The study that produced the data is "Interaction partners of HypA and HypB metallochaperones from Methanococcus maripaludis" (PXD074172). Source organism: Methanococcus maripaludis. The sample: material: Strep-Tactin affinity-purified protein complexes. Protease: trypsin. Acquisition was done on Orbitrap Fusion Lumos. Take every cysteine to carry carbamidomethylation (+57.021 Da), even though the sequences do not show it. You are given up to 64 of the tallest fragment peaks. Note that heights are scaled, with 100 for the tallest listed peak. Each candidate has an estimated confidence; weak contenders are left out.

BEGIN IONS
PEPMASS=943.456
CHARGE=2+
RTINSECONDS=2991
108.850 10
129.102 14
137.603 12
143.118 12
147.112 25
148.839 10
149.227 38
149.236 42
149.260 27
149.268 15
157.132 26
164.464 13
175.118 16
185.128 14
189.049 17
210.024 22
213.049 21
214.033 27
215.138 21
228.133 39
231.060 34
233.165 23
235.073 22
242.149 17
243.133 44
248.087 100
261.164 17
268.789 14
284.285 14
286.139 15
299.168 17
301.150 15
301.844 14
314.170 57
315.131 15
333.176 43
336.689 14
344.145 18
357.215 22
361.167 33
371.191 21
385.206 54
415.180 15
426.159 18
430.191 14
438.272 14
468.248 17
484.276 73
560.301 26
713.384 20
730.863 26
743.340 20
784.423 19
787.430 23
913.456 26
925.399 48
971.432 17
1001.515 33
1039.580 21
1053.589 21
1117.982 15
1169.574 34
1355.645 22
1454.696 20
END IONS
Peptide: LEAAVTQAEQQGEVALND (confidence 99%)
Modified residues: none; Bond coverage: 12 of 17; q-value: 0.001; Precursor neutral mass: 1884.897 Da; Cleavage: one end was not made by the enzyme; Residues the ladder does not order: L1-E2, T6-Q7, G12-E13, N17-D18
Fragment assignments:
248.087	y2
484.276	b5
314.170	b3
385.206	b4
243.133	b2
1169.574	b11
231.060	y2-NH3
361.167	y3
913.456	b9
1355.645	b13
357.215	a4
215.138	a2
371.191	int EAAV
713.384	b7
1454.696	b14
784.423	b8
344.145	y3-NH3
299.168	int ALN
242.149	int AAV
415.180	y4-NH3
301.150	int TQA
315.131	int QGE
286.139	int GEV
430.191	int TQAE